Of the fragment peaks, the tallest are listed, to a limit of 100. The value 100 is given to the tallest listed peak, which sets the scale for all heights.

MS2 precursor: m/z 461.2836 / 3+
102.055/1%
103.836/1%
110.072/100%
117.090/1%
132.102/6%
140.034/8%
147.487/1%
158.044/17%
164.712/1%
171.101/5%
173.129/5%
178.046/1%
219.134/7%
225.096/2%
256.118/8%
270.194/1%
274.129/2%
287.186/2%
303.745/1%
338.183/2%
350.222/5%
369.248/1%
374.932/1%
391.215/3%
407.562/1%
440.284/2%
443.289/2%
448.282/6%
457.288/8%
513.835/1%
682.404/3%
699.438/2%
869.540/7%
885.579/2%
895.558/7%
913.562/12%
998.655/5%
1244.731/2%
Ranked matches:
  [+229.1629]-RAIELTLHSL	99%
Modifications: a TMT 6/10/11-plex tag on the N-terminus
Molecular formula: C59[13C]4H109N16[15N]O17
Calculated mass: 1380.8292 Da
Bond coverage: 5 of 9
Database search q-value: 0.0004
Source protein: Tyrosine-protein kinase Mer (MERTK, Q12866)
Residues: 558-567
Species: Homo sapiens
Measured neutral mass: 1380.829 Da
Order not shown by the fragments: R1-E4, L5-T6
Peak assignments: 132.10 -> y1, 219.13 -> y2, 699.44 -> b4, 350.22 -> b4^2+, 913.56 -> b6, 457.29 -> b6^2+, 513.84 -> b7^2+, 338.18 -> y3-18, 440.28 -> b2-17, 682.40 -> b4-17, 895.56 -> b6-18, 448.28 -> b6-18^2+, 885.58 -> a6, 102.06 -> E immonium, 110.07 -> H immonium

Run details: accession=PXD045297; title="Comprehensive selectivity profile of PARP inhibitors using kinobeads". Species of origin: Homo sapiens. Lysate mix (HEK293, K-562, placenta, HepG2) incubated with kinobeads and inhibitor dose series (30 uM start, 5-fold dilution); TMT labelled, no offline fractionation, Orbitrap LC-MS/MS. Conditions of this sample: material: lysate mix of HEK293, K-562, HepG2 cells and placenta; method: kinobeads pull-down, TMT labelled. Enzyme used for proteolysis: trypsin.